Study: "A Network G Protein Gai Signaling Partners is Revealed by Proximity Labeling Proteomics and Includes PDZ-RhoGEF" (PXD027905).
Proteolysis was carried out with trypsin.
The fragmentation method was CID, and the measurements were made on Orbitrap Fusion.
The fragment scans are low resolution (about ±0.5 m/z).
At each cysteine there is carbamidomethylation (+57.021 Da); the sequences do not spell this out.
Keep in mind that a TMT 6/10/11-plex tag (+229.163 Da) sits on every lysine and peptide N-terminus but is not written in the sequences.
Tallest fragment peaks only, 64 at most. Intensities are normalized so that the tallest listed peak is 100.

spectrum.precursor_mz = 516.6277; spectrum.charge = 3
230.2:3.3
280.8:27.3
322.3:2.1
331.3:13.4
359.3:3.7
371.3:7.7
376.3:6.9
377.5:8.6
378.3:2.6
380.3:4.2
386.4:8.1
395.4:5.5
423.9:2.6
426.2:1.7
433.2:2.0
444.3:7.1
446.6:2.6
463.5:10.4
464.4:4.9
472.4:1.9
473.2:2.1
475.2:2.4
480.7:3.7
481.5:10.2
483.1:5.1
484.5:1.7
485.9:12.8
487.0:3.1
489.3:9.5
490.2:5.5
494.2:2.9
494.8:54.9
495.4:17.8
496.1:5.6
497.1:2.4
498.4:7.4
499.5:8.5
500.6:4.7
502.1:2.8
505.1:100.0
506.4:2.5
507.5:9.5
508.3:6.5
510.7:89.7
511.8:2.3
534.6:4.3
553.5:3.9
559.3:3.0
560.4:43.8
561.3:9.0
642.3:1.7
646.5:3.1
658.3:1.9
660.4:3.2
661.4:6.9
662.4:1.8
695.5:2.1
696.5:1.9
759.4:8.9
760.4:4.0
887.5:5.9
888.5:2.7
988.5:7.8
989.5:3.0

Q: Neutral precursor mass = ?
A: The m/z less the proton mass (1.00728), all multiplied by 3, is 1546.861 Da.

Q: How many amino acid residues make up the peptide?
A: Length: 10 residues.

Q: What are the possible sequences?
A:
- DVESVQTPSK (near certain)

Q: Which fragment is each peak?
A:
p-H2O^3	510.7
b7^2	494.8
y3	560.4
y3^2	280.8
y4^2	331.3
b7-H2O^2	485.9
y2	463.5
y3+i	561.3
b5	759.4
y5-H2O^2	386.4
b7	988.5
y4	661.4
y1	376.3
b6	887.5
y5^2	395.4
b5^2	380.3
b5+i	760.4
y1-NH3	359.3
b4	660.4
b7+i	989.5
y4+i	662.4

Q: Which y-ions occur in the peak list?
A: y1, y2, y3, y4 and y5.

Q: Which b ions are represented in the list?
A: b4, b5, b6 and b7.

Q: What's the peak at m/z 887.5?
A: The identity of the m/z 887.5 peak is b6: the first 6 residues (DVESVQ), charge 1+.